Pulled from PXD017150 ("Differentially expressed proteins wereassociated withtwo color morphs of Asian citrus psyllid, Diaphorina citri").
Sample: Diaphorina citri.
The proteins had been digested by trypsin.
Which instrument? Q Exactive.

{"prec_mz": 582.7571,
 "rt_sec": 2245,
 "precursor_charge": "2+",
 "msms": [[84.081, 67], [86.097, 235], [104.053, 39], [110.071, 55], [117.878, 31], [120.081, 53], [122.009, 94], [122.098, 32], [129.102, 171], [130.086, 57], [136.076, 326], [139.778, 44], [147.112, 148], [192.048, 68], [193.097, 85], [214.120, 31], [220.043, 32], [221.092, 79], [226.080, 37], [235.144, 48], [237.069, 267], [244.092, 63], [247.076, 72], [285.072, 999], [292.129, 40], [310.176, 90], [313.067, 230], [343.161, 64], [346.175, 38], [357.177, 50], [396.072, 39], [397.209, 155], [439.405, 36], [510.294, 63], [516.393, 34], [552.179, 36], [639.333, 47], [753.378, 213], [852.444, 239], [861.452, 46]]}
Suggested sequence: C[Methylthio]YVNELSYK (prob. 99%)
Monoisotopic mass: 1163.4991 Da
Mass error: +0.5 ppm
Backbone bonds with an ion: 7 of 8
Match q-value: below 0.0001
Protein: LOW QUALITY PROTEIN: apolipophorins-like (LOC103505251, A0A3Q0IJI9)
Residues: 1803-1811
Protein's organism: Diaphorina citri
Observed mass: 1163.500 Da
Order not fixed by the main ion series: C1-Y2
Fragment annotation: 147.112 is y1, 310.176 is y2, 397.209 is y3, 510.294 is y4, 639.333 is y5, 753.378 is y6, 852.444 is y7, 313.067 is b2, 129.102 is y1-18, 130.086 is y1-17, 122.009 is a1, 285.072 is a2, 214.120 is int VN, 226.080 is int NE-18, 244.092 is int NE, 343.161 is int VNE, 357.177 is int NEL, 84.081 is imm K-17, 86.097 is imm L/I, 136.076 is imm Y